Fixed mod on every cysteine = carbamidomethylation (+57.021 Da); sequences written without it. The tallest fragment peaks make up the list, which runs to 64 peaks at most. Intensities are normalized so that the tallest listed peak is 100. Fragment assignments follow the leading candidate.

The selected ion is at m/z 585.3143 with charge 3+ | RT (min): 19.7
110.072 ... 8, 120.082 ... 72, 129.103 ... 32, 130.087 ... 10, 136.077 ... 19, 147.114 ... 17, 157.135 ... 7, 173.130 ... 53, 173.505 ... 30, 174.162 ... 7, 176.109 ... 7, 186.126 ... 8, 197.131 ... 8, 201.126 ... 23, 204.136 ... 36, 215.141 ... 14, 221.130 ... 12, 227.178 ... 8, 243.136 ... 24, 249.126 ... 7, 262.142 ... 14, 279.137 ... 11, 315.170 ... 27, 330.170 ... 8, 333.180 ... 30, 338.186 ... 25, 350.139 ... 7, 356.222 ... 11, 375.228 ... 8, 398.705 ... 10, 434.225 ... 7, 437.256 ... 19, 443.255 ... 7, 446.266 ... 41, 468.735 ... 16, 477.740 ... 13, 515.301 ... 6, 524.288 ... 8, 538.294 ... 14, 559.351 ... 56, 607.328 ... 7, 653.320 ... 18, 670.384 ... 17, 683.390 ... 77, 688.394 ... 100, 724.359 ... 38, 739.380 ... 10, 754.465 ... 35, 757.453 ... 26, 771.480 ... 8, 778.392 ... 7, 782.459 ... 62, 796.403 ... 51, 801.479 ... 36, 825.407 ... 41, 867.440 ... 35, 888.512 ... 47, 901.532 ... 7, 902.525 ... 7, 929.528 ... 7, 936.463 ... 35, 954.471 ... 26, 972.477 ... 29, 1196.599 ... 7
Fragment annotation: 147.11 -> y1+, 262.14 -> y2+, 375.23 -> y3+, 538.29 -> y4+, 653.32 -> y5+, 724.36 -> y6+, 825.41 -> y7+, 972.48 -> y8+, 683.39 -> b7+, 782.46 -> b8+, 929.53 -> b9+, 129.10 -> y1-H2O+, 130.09 -> y1-NH3+, 954.47 -> y8-H2O+, 477.74 -> y8-H2O++, 754.47 -> a8+, 901.53 -> a9+, 350.14 -> internal-ADY, 120.08 -> immonium F, 136.08 -> immonium Y
Rank 1: ARPITSGVFTADYLDK
Match confidence: 99%
Theoretical neutral mass: 1752.9046 Da
Precursor mass error: +9.4 ppm
Share of listed intensity explained: 37%
Bonds covered: 9 of 15
Taxon: Saccharomyces cerevisiae
Measured neutral mass: 1752.921 Da
Stretches of unproven order: A1-G7

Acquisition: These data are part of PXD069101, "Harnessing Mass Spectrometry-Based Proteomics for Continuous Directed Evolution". Source species: Saccharomyces cerevisiae. Recorded for this sample: method: nano C18 LC, Orbitrap Fusion DDA, label-free. enzyme=trypsin. Tandem mass spectra were obtained by HCD.